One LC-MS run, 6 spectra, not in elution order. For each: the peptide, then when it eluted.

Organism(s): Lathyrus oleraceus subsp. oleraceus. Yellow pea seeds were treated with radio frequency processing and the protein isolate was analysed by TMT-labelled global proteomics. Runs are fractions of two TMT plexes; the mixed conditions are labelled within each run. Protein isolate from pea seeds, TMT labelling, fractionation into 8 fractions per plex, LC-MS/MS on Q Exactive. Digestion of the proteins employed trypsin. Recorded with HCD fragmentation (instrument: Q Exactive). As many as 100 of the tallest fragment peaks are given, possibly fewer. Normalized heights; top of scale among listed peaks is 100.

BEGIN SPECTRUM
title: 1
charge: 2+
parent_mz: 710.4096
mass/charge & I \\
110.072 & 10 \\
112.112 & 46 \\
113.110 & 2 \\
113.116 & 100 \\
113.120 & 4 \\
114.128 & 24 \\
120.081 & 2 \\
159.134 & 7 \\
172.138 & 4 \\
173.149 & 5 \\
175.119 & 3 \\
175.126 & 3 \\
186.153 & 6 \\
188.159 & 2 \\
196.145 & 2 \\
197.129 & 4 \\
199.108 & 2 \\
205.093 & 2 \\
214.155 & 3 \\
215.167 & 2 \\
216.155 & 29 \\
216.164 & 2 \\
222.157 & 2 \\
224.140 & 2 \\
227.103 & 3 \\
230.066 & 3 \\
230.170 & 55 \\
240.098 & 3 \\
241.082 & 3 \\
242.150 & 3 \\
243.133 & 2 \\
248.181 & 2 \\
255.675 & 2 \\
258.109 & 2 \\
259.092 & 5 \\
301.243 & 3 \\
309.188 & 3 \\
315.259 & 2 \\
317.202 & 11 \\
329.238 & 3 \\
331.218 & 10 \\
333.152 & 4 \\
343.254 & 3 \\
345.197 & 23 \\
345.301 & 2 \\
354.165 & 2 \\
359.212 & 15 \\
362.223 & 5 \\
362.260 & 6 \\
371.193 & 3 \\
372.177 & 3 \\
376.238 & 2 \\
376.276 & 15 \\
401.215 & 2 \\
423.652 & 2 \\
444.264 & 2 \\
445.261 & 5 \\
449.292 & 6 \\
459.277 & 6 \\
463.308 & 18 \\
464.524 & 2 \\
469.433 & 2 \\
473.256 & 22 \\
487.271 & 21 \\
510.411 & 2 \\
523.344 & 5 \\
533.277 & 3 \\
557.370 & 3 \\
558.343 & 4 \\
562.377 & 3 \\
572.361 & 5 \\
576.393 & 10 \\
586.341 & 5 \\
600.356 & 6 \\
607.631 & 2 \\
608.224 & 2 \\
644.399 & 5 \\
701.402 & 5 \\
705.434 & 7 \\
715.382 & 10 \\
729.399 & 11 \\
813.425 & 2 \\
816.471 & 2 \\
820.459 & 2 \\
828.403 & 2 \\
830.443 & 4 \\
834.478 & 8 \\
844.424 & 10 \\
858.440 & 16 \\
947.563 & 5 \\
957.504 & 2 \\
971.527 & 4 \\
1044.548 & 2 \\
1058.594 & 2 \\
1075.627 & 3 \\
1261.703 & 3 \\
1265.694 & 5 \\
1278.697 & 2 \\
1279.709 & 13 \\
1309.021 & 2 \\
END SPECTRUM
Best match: [TMT6plex]-DQIEELSK[TMT6plex] [0.99]
Fragment annotation: whole tag = 230.170 | a1+ = 317.202 | b1+ = 345.197 | internal IEE-H2O = 354.165 | internal QIE = 371.193 | internal IEE = 372.177 | y1+ = 376.276 | a2+ = 445.261 | y2+ = 463.308 | b2+ = 473.256 | a3+ = 558.343 | y3+ = 576.393 | b3+ = 586.341 | parent-H2O++ = 701.402 | y4+ = 705.434 | b4+ = 715.382 | y5-H2O+ = 816.471 | y5+ = 834.478 | b5+ = 844.424 | y6+ = 947.563 | b6+ = 957.504 | b7+ = 1044.548 | y7-NH3+ = 1058.594 | y7+ = 1075.627
Recorded at 42.7 min

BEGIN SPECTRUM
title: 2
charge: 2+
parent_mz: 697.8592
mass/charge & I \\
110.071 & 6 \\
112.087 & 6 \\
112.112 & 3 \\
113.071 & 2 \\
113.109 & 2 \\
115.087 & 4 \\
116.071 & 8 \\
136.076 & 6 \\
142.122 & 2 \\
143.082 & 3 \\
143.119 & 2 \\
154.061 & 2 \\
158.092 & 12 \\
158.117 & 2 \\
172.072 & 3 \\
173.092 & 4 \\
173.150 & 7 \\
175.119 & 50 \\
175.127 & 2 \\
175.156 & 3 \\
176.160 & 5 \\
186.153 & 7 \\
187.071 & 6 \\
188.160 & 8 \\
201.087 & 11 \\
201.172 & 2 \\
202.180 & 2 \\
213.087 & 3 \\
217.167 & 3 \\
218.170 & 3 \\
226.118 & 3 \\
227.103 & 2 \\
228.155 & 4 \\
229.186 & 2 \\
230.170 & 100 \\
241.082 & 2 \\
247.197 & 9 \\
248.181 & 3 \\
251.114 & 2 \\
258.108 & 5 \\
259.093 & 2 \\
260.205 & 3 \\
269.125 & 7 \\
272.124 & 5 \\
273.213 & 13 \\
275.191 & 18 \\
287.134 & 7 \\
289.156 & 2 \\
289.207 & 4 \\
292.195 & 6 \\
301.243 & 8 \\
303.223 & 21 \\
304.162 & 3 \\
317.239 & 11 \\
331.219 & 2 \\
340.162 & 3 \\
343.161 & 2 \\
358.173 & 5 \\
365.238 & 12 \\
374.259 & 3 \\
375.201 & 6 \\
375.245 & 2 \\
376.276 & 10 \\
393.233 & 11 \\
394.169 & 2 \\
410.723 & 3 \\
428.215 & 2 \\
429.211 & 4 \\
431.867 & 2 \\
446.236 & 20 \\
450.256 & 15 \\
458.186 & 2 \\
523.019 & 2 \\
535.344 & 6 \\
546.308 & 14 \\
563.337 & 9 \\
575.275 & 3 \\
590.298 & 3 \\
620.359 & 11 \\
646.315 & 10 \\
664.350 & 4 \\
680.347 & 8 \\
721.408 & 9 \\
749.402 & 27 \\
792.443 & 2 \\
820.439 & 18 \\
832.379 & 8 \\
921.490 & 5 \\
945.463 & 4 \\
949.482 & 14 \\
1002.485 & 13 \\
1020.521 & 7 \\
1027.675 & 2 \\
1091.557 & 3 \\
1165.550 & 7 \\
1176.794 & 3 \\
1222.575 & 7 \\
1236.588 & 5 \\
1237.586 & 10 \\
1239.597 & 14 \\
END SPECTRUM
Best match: [TMT6plex]-YGLGEAEAAER [0.99]
Fragment annotation: imm(R-NH3) = 112.087 | imm(Y) = 136.076 | y1-NH3+ = 158.092 | y1+ = 175.119 | whole tag = 230.170 | internal GEA = 258.108 | internal AEA = 272.124 | y2-NH3+ = 287.134 | y2+ = 304.162 | internal AEAA = 343.161 | y3-NH3+ = 358.173 | a1+ = 365.238 | y3+ = 375.201 | b1+ = 393.233 | y4-NH3+ = 429.211 | y4+ = 446.236 | b2+ = 450.256 | a3+ = 535.344 | b3+ = 563.337 | y5+ = 575.275 | b4+ = 620.359 | y6+ = 646.315 | a5+ = 721.408 | b5+ = 749.402 | a6+ = 792.443 | b6+ = 820.439 | y8+ = 832.379 | a7+ = 921.490 | y9+ = 945.463 | b7+ = 949.482 | y10+ = 1002.485 | b8+ = 1020.521 | b9+ = 1091.557
Recorded at 37.0 min

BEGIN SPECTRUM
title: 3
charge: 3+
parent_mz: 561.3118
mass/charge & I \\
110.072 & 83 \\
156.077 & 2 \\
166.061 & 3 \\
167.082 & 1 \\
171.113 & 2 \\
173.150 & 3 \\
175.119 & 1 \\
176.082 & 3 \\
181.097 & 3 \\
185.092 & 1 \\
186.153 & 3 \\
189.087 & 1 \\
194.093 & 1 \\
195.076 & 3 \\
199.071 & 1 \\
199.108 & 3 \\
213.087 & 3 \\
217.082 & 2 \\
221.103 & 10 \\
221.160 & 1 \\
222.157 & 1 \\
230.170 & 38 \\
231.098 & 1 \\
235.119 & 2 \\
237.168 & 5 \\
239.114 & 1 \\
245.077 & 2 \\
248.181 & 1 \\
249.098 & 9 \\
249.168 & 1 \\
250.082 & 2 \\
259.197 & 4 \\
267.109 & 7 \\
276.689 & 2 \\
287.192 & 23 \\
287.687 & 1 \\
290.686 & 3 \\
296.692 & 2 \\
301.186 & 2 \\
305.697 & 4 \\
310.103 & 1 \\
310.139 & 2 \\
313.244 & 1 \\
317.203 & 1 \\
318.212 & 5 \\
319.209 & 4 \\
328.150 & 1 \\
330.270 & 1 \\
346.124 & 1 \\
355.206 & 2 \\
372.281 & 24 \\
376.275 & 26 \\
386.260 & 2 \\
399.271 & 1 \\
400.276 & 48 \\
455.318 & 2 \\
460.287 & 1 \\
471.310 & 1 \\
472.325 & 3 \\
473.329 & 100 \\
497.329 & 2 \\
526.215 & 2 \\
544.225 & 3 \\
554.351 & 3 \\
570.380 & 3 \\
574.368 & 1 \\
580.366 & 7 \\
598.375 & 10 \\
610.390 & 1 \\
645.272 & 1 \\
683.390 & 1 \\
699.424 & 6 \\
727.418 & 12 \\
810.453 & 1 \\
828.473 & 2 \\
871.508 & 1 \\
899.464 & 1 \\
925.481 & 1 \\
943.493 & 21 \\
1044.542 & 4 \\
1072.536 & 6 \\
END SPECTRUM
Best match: [TMT6plex]-GLPTETDEHPK[TMT6plex] [0.99]
Fragment annotation: imm(H) = 110.072 | internal PT-CO = 171.113 | internal PT-H2O = 181.097 | internal TD-CO = 189.087 | internal TD-H2O = 199.071 | internal PT = 199.108 | internal TE-H2O = 213.087 | internal TD = 217.082 | whole tag = 230.170 | internal TE = 231.098 | internal HP = 235.119 | y2++ = 237.168 | internal EH-CO = 239.114 | internal DE = 245.077 | internal EH-H2O = 249.098 | a1+ = 259.197 | internal EH = 267.109 | b1+ = 287.192 | y3++ = 305.697 | internal PTE-H2O = 310.139 | internal PTE = 328.150 | internal ETD = 346.124 | a2+ = 372.281 | y1+ = 376.275 | b2+ = 400.276 | y2-H2O+ = 455.318 | y2+ = 473.329 | b3+ = 497.329 | internal PTETD = 544.225 | a4+ = 570.380 | b4-H2O+ = 580.366 | b4+ = 598.375 | y3+ = 610.390 | a5+ = 699.424 | b5+ = 727.418 | b6-H2O+ = 810.453 | b6+ = 828.473 | b7-H2O+ = 925.481 | b7+ = 943.493 | a8+ = 1044.542 | b8+ = 1072.536
Recorded at 33.0 min

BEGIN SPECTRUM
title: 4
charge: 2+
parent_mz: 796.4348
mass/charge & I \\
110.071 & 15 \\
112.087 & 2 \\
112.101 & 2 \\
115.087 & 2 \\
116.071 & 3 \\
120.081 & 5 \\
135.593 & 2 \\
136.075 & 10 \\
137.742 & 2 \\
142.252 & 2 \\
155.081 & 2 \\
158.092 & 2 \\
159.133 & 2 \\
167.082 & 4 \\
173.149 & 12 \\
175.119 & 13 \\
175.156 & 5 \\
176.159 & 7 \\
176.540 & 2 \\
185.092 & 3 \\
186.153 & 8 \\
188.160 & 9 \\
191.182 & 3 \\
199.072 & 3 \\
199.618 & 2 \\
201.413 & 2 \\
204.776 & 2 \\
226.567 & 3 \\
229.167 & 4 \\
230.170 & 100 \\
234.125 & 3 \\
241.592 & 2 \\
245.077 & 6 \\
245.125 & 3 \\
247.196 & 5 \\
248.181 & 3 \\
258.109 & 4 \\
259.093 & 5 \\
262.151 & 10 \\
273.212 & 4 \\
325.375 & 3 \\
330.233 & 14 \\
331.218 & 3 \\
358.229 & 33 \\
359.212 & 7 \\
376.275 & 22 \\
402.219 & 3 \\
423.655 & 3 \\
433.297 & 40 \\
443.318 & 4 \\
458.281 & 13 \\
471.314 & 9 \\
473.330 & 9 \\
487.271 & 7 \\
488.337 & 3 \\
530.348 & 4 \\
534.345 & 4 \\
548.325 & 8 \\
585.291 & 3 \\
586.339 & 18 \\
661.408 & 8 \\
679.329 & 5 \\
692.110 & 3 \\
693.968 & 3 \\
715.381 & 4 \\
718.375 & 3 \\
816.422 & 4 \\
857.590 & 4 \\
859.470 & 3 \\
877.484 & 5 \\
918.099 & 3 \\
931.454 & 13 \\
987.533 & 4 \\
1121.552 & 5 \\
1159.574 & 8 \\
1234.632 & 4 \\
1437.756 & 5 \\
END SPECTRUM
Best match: [TMT6plex]-QIDETDLDGK[TMT6plex] [0.99]
Fragment annotation: whole tag = 230.170 | a1+ = 330.233 | b1+ = 358.229 | y1+ = 376.275 | y2+ = 433.297 | a2+ = 443.318 | b2+ = 471.314 | y3+ = 548.325 | b3+ = 586.339 | y4+ = 661.408 | b4+ = 715.381 | b5+ = 816.422 | y6-H2O+ = 859.470 | y6+ = 877.484 | b6+ = 931.454 | y8+ = 1121.552 | b8+ = 1159.574 | y9+ = 1234.632
Recorded at 45.3 min

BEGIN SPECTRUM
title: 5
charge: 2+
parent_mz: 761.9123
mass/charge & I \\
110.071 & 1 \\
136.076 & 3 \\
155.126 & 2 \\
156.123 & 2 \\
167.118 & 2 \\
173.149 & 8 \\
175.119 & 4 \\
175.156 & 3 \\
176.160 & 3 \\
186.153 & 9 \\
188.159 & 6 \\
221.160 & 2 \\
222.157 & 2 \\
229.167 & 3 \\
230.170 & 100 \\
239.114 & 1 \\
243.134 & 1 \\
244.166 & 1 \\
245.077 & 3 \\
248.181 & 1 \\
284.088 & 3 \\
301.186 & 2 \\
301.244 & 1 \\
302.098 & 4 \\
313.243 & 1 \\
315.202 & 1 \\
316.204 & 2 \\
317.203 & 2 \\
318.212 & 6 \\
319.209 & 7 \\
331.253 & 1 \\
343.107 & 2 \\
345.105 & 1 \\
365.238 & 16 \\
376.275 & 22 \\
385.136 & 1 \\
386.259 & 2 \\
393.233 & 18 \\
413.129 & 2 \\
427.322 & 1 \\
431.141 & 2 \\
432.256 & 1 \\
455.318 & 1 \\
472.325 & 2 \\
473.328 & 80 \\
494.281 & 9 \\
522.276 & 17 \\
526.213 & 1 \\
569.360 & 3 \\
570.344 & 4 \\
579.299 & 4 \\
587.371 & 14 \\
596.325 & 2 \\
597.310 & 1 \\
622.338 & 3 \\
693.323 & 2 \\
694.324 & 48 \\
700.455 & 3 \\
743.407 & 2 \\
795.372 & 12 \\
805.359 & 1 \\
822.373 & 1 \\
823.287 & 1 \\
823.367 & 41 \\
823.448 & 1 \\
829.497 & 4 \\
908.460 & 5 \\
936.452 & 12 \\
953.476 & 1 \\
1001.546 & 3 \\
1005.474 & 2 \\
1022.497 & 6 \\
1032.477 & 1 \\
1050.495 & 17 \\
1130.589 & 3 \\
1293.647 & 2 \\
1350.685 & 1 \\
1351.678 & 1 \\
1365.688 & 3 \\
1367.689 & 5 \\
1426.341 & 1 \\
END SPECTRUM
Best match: [TMT6plex]-YEGDEINPK[TMT6plex] [0.99]
Fragment annotation: imm(Y) = 136.076 | whole tag = 230.170 | internal EI = 243.134 | internal DE = 245.077 | internal EGD-H2O = 284.088 | internal EGD = 302.098 | a1+ = 365.238 | y1+ = 376.275 | b1+ = 393.233 | internal EGDE = 431.141 | y2-H2O+ = 455.318 | y2+ = 473.328 | a2+ = 494.281 | b2+ = 522.276 | y3-H2O+ = 569.360 | y3-NH3+ = 570.344 | b3+ = 579.299 | y3+ = 587.371 | b4+ = 694.324 | y4+ = 700.455 | a5+ = 795.372 | b5-H2O+ = 805.359 | b5+ = 823.367 | y5+ = 829.497 | a6+ = 908.460 | b6+ = 936.452 | y7+ = 1001.546 | a7+ = 1022.497 | b7-H2O+ = 1032.477 | b7+ = 1050.495 | y8+ = 1130.589
Recorded at 39.8 min

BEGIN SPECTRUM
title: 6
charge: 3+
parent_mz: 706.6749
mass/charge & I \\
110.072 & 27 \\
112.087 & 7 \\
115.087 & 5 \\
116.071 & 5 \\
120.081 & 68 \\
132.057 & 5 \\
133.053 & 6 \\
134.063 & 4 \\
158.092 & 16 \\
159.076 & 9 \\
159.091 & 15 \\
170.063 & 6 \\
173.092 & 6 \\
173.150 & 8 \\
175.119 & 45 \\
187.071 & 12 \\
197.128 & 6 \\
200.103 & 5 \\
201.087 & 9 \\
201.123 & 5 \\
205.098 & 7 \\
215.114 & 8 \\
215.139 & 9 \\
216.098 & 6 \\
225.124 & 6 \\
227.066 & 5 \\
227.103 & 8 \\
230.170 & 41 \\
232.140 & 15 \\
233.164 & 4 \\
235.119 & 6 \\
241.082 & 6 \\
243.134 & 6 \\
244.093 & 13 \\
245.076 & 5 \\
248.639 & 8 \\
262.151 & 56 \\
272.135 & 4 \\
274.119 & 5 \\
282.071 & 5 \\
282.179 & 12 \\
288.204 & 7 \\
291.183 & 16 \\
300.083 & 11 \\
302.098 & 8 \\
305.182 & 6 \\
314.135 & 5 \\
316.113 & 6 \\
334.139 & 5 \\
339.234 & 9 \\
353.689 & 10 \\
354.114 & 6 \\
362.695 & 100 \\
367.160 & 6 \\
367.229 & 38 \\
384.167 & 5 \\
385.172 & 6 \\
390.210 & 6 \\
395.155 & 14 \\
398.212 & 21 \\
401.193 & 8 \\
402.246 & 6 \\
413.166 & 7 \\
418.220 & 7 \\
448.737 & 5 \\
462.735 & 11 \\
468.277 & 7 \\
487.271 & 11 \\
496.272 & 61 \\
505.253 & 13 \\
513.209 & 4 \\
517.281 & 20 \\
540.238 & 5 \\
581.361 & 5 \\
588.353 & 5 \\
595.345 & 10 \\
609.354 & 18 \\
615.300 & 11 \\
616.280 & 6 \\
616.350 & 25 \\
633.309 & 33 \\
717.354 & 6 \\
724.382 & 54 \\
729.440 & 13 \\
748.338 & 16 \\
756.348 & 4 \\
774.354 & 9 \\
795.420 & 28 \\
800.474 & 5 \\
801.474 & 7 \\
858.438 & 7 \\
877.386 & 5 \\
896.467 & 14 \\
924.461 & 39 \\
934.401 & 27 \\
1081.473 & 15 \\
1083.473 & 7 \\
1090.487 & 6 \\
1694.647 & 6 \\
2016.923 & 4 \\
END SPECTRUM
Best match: [TMT6plex]-HEIDAELFGEDQSWGR [0.99]
Fragment annotation: imm(H) = 110.072 | imm(R-NH3) = 112.087 | imm(F) = 120.081 | y1-NH3+ = 158.092 | internal DA-CO = 159.076 | imm(W) = 159.091 | internal AE-CO = 173.092 | y1+ = 175.119 | internal DA = 187.071 | internal AE = 201.087 | internal FG = 205.098 | y2-NH3+ = 215.114 | internal EI-CO = 215.139 | internal QS = 216.098 | internal EI-H2O = 225.124 | internal ED-H2O = 227.066 | whole tag = 230.170 | y2+ = 232.140 | internal EI = 243.134 | internal DQ = 244.093 | internal ED = 245.076 | b2++ = 248.639 | internal SW = 274.119 | internal GED = 302.098 | b3++ = 305.182 | internal DAE = 316.113 | internal FGE = 334.139 | a1+ = 339.234 | b4-H2O++ = 353.689 | b4++ = 362.695 | b1+ = 367.229 | b5++ = 398.212 | y3-NH3+ = 401.193 | y3+ = 418.220 | b6++ = 462.735 | a2+ = 468.277 | b2+ = 496.272 | y4+ = 505.253 | a3+ = 581.361 | b3+ = 609.354 | y5-H2O+ = 615.300 | y5-NH3+ = 616.280 | y5+ = 633.309 | b4+ = 724.382 | y6+ = 748.338 | b5+ = 795.420 | y7+ = 877.386 | a6+ = 896.467 | b6+ = 924.461 | y8+ = 934.401 | y9+ = 1081.473
Recorded at 56.7 min